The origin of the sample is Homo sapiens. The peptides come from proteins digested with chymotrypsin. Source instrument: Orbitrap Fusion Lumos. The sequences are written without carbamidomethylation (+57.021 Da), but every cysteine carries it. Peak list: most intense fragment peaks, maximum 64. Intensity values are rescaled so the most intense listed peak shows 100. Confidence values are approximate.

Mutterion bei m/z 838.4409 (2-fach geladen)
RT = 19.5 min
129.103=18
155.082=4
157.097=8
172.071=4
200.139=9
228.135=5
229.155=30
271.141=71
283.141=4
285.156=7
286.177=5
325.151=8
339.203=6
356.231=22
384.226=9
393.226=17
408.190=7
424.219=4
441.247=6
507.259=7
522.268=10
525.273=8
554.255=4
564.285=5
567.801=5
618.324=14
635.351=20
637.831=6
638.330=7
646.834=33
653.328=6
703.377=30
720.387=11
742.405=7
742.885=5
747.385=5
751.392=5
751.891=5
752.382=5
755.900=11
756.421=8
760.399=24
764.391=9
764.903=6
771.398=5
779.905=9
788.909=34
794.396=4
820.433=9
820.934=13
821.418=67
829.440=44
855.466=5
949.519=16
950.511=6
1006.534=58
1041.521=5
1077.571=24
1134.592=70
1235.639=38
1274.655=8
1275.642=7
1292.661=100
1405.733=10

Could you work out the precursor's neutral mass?
Take the m/z, subtract 1.00728, multiply what remains by 2, and you get 1674.867 Da.

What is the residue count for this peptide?
17 amino acid residues.

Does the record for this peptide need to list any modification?
Nope.

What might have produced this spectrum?
VGNLGTGAGKGELERAF (very strong)

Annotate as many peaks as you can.
- a2, 129.103
- b2, 157.097
- int(GN), 172.071
- int(NL-CO), 200.139
- int(NL), 228.135
- b3, 271.141
- int(GNL), 285.156
- a4, 356.231
- b4, 384.226
- y3, 393.226
- b5-NH3, 424.219
- b5, 441.247
- y4, 522.268
- b6-NH3, 525.273
- y11^2, 567.801
- y12^2, 618.324
- y5, 635.351
- y13-H2O^2, 637.831
- y13-H2O^2 iso1, 638.330
- y13^2, 646.834
- b8-NH3, 653.328
- y14^2, 703.377
- b15^2, 720.387
- b16-NH3^2, 747.385
- y15-H2O^2, 751.392
- y15-NH3^2, 751.891
- b16^2, 755.900
- y15^2, 760.399
- y6, 764.391
- y16-H2O^2, 779.905
- y16^2, 788.909
- y7, 821.418
- p-H2O^2, 829.440
- b10, 855.466
- y8, 949.519
- y9, 1006.534
- y10, 1077.571
- y11, 1134.592
- y12, 1235.639
- y13-H2O, 1274.655
- y13-NH3, 1275.642
- y13, 1292.661

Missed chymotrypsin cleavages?
The enzyme failed to cut after L4 and L13, giving a count of 2.

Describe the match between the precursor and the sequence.
The mass error is -1.0 ppm, as the calculated m/z is 838.4417.

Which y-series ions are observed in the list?
y3, y4, y5, y6, y7, y8, y9, y10, y11, y12, y13, y14, y15 and y16.